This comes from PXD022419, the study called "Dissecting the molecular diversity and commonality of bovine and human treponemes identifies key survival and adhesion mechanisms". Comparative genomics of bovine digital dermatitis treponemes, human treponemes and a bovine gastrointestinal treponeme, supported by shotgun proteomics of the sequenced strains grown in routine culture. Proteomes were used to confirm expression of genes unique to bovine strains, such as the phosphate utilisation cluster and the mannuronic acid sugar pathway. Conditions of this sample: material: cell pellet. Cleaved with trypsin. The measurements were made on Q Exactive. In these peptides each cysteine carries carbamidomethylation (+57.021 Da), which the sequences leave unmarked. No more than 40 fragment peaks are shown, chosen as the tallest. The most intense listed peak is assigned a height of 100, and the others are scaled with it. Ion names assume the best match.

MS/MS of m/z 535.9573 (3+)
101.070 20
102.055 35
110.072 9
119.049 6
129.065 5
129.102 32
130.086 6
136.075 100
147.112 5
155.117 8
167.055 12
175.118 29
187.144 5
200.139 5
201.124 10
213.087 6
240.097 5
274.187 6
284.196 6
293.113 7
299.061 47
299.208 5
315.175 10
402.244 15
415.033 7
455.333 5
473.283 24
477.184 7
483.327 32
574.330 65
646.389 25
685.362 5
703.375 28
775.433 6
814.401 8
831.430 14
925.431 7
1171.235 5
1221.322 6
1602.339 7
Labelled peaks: 136.075 is imm(Y), 574.330 is y5, 102.055 is imm(E), 483.327 is b5, 175.118 is y1, 703.375 is y6, 646.389 is b6, 473.283 is y4, 101.070 is imm(Q), 402.244 is y3, 831.430 is y7, 814.401 is y7-NH3, 293.113 is int YE, 775.433 is b7, 284.196 is int AVL, 274.187 is y2, 455.333 is a5, 299.208 is b3, 685.362 is y6-H2O, 200.139 is b2
First choice: KAVLAYEQETAQVR [firm]
Modified residues: none
Precursor error: -1.3 ppm
Share of listed intensity explained: 68%
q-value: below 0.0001
Protein match: Alanine--tRNA ligase (HMPREF9195_02221, A0AA87TFK0)
Protein positions: 237-250
Observed mass: 1604.850 Da
Order not shown by the fragments: K1-A2, L4-A5